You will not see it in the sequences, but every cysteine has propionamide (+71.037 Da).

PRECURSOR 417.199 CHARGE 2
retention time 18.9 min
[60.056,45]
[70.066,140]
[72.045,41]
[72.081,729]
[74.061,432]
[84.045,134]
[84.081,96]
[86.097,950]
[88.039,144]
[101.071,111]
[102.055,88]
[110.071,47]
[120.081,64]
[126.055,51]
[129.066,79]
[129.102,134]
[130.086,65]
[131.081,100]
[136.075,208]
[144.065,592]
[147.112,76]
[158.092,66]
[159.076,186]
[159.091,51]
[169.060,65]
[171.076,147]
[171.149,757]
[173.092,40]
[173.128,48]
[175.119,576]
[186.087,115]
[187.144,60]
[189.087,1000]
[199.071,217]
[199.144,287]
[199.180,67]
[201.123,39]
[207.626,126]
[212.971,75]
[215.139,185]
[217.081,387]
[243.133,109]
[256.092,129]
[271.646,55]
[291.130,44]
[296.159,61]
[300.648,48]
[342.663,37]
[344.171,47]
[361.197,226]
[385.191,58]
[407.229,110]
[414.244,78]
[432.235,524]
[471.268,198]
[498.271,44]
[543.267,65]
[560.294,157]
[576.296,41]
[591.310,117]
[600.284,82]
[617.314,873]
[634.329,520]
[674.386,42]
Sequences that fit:
1. DTGQAWR (prob. 99%)
Mods: none | Molecular formula: C35H52N12O12 | Calculated mass: 832.3828 Da | Intensity explained: 42% | From protein: Solute carrier family 34 member 3 (SLC34A3, G3MXY5) | Protein positions: 52-58 | Taxon: Bos taurus
Fragment matches: 74.061 = immonium T, 84.045 = immonium Q-NH3, 88.039 = a1, 101.071 = immonium Q, 158.092 = y1-NH3, 159.091 = immonium W, 175.119 = y1, 189.087 = a2, 199.071 = b2-H2O, 217.081 = b2, 256.092 = b3-H2O, 300.648 = y5-NH3^2, 344.171 = y2-NH3, 361.197 = y2, 432.235 = y3, 543.267 = y4-NH3, 560.294 = y4, 600.284 = y5-NH3, 617.314 = y5

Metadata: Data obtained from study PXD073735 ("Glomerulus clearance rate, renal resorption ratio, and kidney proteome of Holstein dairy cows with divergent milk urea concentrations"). The biological source of the sample is Bos taurus. Recorded for this sample: strain: German Holstein; material: kidney cortex and medulla; medium: total mixed ration, 15% crude protein. Digestion protease: trypsin. The peptides were measured on Q Exactive HF.